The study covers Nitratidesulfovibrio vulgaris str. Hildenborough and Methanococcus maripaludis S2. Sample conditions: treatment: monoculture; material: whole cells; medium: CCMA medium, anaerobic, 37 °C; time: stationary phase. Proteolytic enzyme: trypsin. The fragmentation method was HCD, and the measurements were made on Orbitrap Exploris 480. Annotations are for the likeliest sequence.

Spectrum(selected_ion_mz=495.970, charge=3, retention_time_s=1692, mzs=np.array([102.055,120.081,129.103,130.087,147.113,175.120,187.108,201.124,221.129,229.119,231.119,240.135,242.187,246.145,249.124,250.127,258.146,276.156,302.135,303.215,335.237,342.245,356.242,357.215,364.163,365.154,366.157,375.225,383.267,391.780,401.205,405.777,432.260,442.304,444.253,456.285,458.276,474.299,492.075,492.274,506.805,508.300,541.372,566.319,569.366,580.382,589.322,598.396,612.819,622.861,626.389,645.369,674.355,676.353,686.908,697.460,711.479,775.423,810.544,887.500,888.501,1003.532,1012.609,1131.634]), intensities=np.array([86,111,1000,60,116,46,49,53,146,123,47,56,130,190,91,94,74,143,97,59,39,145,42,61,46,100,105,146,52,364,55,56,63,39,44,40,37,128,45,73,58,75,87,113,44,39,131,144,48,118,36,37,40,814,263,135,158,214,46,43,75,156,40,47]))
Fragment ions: 129.103 y1-18; 676.353 y6; 686.908 y12(2+); 775.423 y7; 711.479 b6; 1003.532 y9; 375.225 y3; 598.396 b5; 276.156 y2; 589.322 y5; 242.187 b2; 474.299 y4; 229.119 int(DI); 622.861 y11(2+); 147.113 y1; 566.319 y10(2+); 302.135 int(VSD); 102.055 imm. E; 888.501 y8; 258.146 y2-18; 357.215 y3-18; 130.087 y1-17; 506.805 b9(2+); 405.777 b7(2+); 401.205 int(VSDV); 201.124 int(DI-28); 187.108 int(VS); 1131.634 y10; 810.544 b7; 356.242 b6(2+); 1012.609 b9; 456.285 y4-18; 580.382 b5-18; 458.276 y12(3+)
Best hit: IKIKDIVSDVVEK (prob. 0.99)
Elemental formula: C67H120N16O21
Calculated monoisotopic mass: 1484.8814 Da
Matched intensity: 66%
Bonds covered: 12 of 12
Protein match: Uncharacterized protein (MMP1498, Q6LX54)